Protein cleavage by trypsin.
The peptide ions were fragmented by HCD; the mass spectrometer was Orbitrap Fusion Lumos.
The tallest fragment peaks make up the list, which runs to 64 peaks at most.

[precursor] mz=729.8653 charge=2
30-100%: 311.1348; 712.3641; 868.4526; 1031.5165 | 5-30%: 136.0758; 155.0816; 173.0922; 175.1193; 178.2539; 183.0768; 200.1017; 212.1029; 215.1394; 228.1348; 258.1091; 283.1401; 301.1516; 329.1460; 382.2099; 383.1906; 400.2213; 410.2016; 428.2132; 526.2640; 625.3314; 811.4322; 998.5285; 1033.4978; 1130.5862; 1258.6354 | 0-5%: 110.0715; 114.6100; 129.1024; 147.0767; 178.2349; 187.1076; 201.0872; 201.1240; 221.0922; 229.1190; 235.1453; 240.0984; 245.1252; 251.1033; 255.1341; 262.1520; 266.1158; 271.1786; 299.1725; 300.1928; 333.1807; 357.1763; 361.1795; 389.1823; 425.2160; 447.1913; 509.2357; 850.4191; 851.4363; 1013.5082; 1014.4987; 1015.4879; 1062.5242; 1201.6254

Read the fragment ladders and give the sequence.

From precursor m/z 729.8653 and charge 2+, the neutral mass comes to 1457.716 Da.

y ions: C-terminus first, starting mass water plus a proton (19.018):
y1 175.1193: +156.1015 = R
y2 262.1520: +87.0327 = S
y3 425.2160: +163.0640 = Y
y4 526.2640: +101.0480 = T
y5 625.3314: +99.0674 = V
y6 712.3641: +87.0327 = S
y7 811.4322: +99.0681 = V
y8 868.4526: +57.0204 = G
y9 1031.5165: +163.0639 = Y
y10 1130.5862: +99.0697 = V
y11 1201.6254: +71.0392 = A
y12 1258.6354: +57.0100 = G
From the last y ion to the whole peptide (MH+): 200.09 = possibly A + E (order not shown)

The b series goes from the N-terminus, and its starting value is a proton (1.007):
b2 201.0872: +200.0799 = possibly A + E (order not shown)
b3 258.1091: +57.0219 = G
b4 329.1460: +71.0369 = A
b5 428.2132: +99.0672 = V

What the steps support is [gap 200.0799]GAVYGVSVTYSR; they leave the rest open.

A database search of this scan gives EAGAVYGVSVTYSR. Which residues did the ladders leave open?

The gap of 200.0799 is EA, calculated 200.080.
Calculated mass 1457.715 Da; observed 1457.716 Da.

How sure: firm
Labelled peaks: 136.08 is imm(Y), 173.09 is a2, 175.12 is y1, 183.08 is b2-18, 187.11 is internal VS, 200.10 is internal AGA, 201.09 is b2, 201.12 is internal VT, 221.09 is internal YG, 228.13 is internal GAV, 240.10 is b3-18, 245.13 is y2-17, 251.10 is internal YS, 258.11 is b3, 262.15 is y2, 299.17 is internal AGAV, 301.15 is a4, 311.13 is b4-18, 329.15 is b4, 400.22 is a5, 410.20 is b5-18, 425.22 is y3, 428.21 is b5, 509.24 is y4-17, 526.26 is y4, 625.33 is y5, 712.36 is y6, 811.43 is y7, 868.45 is y8, 1013.51 is y9-18, 1014.50 is y9-17, 1031.52 is y9, 1130.59 is y10, 1201.63 is y11, 1258.64 is y12